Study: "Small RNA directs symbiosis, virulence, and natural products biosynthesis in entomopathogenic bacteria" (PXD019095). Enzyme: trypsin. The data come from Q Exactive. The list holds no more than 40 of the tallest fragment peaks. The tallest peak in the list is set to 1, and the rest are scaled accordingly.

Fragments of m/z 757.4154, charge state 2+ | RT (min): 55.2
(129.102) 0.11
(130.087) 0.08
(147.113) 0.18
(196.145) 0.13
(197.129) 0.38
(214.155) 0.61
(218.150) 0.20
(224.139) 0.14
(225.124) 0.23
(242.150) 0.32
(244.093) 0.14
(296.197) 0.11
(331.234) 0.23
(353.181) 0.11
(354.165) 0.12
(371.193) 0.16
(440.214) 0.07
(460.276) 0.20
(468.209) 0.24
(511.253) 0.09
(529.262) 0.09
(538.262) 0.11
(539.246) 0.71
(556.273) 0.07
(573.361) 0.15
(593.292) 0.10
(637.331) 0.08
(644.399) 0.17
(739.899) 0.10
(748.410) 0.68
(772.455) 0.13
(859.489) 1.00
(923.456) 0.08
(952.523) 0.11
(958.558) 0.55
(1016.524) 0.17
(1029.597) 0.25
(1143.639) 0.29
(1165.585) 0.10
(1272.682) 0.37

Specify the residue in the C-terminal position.
K (lysine).

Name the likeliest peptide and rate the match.
QLENAVSQALELAK
Confidence in the match: high
Alternatives: none in contention

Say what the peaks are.
147.113,y1 +K
218.150,y2 +A
331.234,y3 +L
460.276,y4 +E
573.361,y5 +L
644.399,y6 +A
772.455,y7 +Q
859.489,y8 +S
958.558,y9 +V
1029.597,y10 +A
1143.639,y11 +N
1272.682,y12 +E
242.150,b2 +QL
371.193,b3 +E
556.273,b5 +NA
129.102,y1-H2O
130.087,y1-NH3
224.139,b2-H2O
225.124,b2-NH3
353.181,b3-H2O
354.165,b3-NH3
468.209,b4-NH3
538.262,b5-H2O
539.246,b5-NH3
637.331,b6-H2O
923.456,b9-H2O
1165.585,b11-H2O
214.155,a2
748.410,precursor-H2O^2
244.093,internal EN

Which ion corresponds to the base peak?
At m/z 859.489 the ion is y8, which denotes the last 8 residues (SQALELAK), charge 1+.

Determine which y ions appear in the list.
y1, y2, y3, y4, y5, y6, y7, y8, y9, y10, y11 and y12.